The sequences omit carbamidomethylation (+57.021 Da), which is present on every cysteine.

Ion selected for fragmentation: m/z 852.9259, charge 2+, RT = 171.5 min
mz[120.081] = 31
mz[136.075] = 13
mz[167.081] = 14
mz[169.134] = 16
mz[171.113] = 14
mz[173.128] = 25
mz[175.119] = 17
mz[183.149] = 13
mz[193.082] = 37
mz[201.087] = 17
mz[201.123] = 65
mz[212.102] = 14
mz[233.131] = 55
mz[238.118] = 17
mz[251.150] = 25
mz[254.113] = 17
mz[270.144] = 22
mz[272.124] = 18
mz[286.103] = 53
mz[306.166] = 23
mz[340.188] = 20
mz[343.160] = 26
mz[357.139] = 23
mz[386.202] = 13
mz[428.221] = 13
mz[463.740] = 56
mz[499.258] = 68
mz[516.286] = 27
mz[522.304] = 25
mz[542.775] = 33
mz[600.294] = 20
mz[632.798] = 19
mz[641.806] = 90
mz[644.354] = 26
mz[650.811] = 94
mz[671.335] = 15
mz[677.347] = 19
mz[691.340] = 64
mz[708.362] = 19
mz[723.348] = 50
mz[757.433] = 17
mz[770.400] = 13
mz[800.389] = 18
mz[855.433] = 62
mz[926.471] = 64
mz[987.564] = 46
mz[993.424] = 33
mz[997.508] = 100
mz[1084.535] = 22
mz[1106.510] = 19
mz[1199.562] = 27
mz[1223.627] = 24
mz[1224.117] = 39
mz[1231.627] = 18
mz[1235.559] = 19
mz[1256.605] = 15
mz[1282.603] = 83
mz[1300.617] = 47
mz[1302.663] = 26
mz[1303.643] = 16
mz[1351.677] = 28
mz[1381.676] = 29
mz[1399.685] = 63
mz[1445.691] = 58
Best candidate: HLSLAEGFAASDTVLSS
Estimated probability: 99%
PTMs: none
Chemical formula: C74H117N19O27
Intensity explained: 57%
Bonds covered: 11 of 16
Order not shown by the fragments: H1-L2, S3-A5, E6-G7
Peaks accounted for:
120.081	immonium F
173.128	int. LS-28
193.082	y2
201.087	int. AE
201.123	int. LS
251.150	b2
306.166	y3
428.221	b8^2+
463.740	b9^2+
499.258	b10^2+
522.304	b5
542.775	b11^2+
600.294	b12^2+
641.806	b13-18^2+
650.811	b13^2+
691.340	b14-18^2+
708.362	b7
855.433	b8
926.471	b9
997.508	b10
1084.535	b11
1199.562	b12
1282.603	b13-18
1300.617	b13
1381.676	b14-18
1399.685	b14

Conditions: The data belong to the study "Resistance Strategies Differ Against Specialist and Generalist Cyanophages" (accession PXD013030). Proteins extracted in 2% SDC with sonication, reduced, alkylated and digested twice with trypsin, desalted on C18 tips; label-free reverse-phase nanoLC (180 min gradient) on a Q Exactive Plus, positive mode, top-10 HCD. The sample: organism: Synechococcus; treatment: cyanophage infection. The sample was digested using trypsin. Method used for fragmentation: HCD.